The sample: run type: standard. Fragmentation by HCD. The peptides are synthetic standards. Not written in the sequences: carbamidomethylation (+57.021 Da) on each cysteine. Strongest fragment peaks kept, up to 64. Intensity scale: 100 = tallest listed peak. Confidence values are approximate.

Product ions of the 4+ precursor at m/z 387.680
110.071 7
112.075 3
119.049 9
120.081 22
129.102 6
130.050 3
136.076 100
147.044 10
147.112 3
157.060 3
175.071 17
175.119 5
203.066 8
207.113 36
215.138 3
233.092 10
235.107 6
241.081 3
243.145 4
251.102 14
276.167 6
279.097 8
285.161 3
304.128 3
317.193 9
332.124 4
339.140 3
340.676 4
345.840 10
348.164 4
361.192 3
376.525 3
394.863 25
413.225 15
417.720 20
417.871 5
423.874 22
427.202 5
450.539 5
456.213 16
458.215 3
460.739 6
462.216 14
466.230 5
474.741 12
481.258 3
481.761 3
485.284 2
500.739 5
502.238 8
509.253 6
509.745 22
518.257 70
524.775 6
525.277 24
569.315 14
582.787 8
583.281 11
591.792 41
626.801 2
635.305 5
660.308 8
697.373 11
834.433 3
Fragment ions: y1+ +R at 175.119; y2+ +T at 276.167; y3+ +H at 413.225; y5+ +GV at 569.315; y5++ at 285.161; y6+ +Q at 697.373; y7+ +H at 834.433; y7++ at 417.720; y8++ +N at 474.741; y9++ +S at 518.257; y9+++ at 345.840; y10++ +F at 591.792; y10+++ at 394.863; y11++ +S at 635.305; y11+++ at 423.874; y12+++ +D at 462.216; b2+ +YD at 279.097; y6-NH3++ at 340.676; y8-NH3++ at 466.230; y9-H2O++ at 509.253; y9-NH3++ at 509.745; y10-H2O++ at 582.787; y10-NH3++ at 583.281; a2+ at 251.102; internal DS-CO at 175.071; internal DS at 203.066; internal SF-CO at 207.113; internal SF at 235.107; internal SNH at 339.140; imm(H) at 110.071; imm(F) at 120.081; imm(Y) at 136.076
Sequence: YDSFSNHQGVHTR (confidence 99%)
Modifications: none
Calculated monoisotopic mass: 1546.6913 Da
Matched intensity: 75%
Cleavages seen: 11 of 12
Observed mass: 1546.691 Da